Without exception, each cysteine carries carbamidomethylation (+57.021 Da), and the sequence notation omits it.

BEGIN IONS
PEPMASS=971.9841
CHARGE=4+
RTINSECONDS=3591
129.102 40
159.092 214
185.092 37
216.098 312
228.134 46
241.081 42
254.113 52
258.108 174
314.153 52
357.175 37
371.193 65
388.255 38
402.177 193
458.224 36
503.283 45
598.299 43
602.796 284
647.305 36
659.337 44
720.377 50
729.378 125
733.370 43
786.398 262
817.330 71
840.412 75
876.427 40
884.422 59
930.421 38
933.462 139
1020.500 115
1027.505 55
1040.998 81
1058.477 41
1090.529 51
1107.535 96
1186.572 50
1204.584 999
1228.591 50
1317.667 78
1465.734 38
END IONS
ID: TNWPVYMTKPDGTYIVMTVQELLPSSFGPEDLQK - 0.90
Mods: none
Formula: C177H270N40O54S2
Calculated mass: 3883.9053 Da
Bond coverage: 13 of 33
Protein's organism: Homo sapiens
Precursor neutral mass: 3883.907 Da
Ion assignments:
- 129.102: y1-H2O
- 159.092: imm. W
- 185.092: int(PS)
- 216.098: b2
- 228.134: int(VQ)
- 258.108: int(QE)
- 357.175: int(VQE)
- 371.193: int(QEL)
- 388.255: y3
- 402.177: b3
- 458.224: int(TVQE)
- 503.283: y4
- 598.299: b5
- 602.796: y11++
- 647.305: int(PDGTYI)
- 659.337: y12++
- 720.377: int(PVYMTK)
- 729.378: y6
- 786.398: y7
- 884.422: b15++
- 933.462: y8
- 1020.500: y9
- 1040.998: b18-H2O++
- 1090.529: b19-H2O++
- 1107.535: y10
- 1186.572: y11-H2O
- 1204.584: y11
- 1317.667: y12

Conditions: Organism(s): Homo sapiens. Fragmentation mode: HCD.